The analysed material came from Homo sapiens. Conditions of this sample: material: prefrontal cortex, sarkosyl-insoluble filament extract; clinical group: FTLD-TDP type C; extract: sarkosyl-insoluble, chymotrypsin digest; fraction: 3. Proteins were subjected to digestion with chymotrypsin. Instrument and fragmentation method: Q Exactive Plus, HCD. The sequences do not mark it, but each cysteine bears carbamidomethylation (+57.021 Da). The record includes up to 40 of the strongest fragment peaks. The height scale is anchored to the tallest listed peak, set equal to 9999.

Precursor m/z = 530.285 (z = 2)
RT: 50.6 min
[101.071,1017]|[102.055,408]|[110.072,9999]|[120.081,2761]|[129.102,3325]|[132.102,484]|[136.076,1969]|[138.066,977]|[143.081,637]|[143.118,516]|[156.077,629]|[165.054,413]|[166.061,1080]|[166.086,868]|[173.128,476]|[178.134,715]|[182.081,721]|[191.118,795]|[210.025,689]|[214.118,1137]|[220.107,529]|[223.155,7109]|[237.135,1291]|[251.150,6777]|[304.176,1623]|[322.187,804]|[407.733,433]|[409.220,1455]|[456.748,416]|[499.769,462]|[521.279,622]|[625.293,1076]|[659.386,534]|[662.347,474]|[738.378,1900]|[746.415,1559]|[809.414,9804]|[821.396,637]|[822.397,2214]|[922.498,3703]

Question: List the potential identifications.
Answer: HLAITDRSF (99%)

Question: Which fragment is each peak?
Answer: 110.072 = imm H, 120.081 = imm F, 166.086 = y1, 223.155 = a2, 251.150 = b2, 304.176 = b3-18, 322.187 = b3, 409.220 = y3, 521.279 = parent-18^2, 625.293 = y5, 738.378 = y6, 809.414 = y7, 922.498 = y8

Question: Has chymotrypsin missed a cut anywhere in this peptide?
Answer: 1 left uncut: after L2.

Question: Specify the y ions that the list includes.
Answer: y1, y3, y5, y6, y7 and y8.

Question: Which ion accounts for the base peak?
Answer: You are looking at imm H at m/z 110.072, which corresponds to the immonium ion of histidine.